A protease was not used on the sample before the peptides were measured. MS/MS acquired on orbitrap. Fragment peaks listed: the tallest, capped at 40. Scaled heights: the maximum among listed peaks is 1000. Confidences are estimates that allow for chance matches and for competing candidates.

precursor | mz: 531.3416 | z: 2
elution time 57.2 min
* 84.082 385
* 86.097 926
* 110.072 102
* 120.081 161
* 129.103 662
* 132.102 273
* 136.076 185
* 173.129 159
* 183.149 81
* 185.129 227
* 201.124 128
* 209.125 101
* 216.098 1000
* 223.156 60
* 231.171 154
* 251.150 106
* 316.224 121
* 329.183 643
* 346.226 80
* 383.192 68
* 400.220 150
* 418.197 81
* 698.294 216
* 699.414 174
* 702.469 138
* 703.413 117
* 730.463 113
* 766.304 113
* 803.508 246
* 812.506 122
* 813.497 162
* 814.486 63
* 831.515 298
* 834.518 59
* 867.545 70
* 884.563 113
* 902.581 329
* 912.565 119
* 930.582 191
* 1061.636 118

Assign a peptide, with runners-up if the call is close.
KVFKNITVI
Match probability: 0.99
Alternatives: none close

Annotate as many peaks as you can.
  132.102 y1
  231.171 y2
  834.518 y7
  730.463 b6
  831.515 b7
  930.582 b8
  813.497 b7-H2O
  814.486 b7-NH3
  912.565 b8-H2O
  702.469 a6
  902.581 a8
  329.183 NIT internal
  84.082 immonium K-NH3
  86.097 immonium L/I
  120.081 immonium F

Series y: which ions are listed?
y1, y2 and y7.

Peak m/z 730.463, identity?
The ion b6 gives the peak at m/z 730.463; it corresponds to the first 6 residues (KVFKNI), charge 1+.

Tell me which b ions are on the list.
b6, b7 and b8.